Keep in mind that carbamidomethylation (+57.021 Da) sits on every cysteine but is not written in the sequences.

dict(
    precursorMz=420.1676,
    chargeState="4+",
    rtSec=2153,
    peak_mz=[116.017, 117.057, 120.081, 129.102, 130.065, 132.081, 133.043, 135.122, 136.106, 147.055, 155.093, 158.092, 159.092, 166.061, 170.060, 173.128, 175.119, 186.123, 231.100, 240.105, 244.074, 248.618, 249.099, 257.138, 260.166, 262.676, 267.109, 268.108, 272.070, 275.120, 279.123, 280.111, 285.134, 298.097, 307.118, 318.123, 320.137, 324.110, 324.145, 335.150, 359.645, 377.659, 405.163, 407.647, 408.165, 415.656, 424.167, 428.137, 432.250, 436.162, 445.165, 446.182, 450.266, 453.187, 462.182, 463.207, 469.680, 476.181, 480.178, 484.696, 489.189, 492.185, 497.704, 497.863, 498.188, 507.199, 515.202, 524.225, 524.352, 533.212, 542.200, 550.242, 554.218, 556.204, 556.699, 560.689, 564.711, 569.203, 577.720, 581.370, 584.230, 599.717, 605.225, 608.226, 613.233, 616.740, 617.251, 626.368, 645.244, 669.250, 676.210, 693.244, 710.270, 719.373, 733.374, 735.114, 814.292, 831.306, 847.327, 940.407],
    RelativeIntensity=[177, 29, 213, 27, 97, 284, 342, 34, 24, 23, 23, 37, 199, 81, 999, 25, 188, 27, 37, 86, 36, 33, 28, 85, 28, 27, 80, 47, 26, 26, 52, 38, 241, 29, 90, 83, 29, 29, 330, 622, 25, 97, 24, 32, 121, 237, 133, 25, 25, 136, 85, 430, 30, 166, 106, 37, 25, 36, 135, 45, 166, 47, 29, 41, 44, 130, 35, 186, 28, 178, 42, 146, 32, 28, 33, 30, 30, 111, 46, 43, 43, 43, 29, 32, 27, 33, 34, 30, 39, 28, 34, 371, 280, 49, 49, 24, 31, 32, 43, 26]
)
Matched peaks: {"y1": 175.119, "y2": 335.150, "y3": 463.207, "y4": 550.242, "y5": 710.270, "y6": 847.327, "y6++": 424.167, "y7++": 497.704, "y8++": 577.720, "y9++": 613.233, "y11+++": 497.863, "b2": 324.145, "b3": 453.187, "b4": 524.225, "b7++": 484.696, "b8++": 564.711, "b9++": 608.226, "y1-NH3": 158.092, "y2-NH3": 318.123, "y3-NH3": 446.182, "y4-NH3": 533.212, "y4-NH3++": 267.109, "y5-NH3": 693.244, "y6-NH3++": 415.656, "y7-NH3++": 489.189, "y8-NH3++": 569.203, "y10-NH3++": 669.250, "int. FH-CO": 257.138, "int. FH": 285.134, "int. HC": 298.097, "int. CFH": 445.165, "immonium F": 120.081, "immonium C(cam)": 133.043, "immonium W": 159.092}
Leading candidate: WHEACFHCSQCR
Reliability: 0.99
Mods: only the fixed ones; Elemental formula: C69H96N24O20S3; Calculated monoisotopic mass: 1676.6395 Da; Protein: Four and a half LIM domains protein 2 (FHL2, Q14192); Protein's organism: Homo sapiens; Residues the ladder does not order: none

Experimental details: Material from Homo sapiens was analysed. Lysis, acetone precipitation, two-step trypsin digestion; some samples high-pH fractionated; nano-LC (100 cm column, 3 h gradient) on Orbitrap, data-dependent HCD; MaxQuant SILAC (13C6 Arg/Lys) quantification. Sample conditions: strain: HCA2-hTert; material: primary fibroblasts; genotype: ATG7 knockout; treatment: heavy SILAC labeling (13C6 Arg, 13C6 Lys); time: 6 days of labeling; medium: SILAC MEM with 15% dialyzed FBS; setting: confluent quiescent culture. Fragmentation by HCD.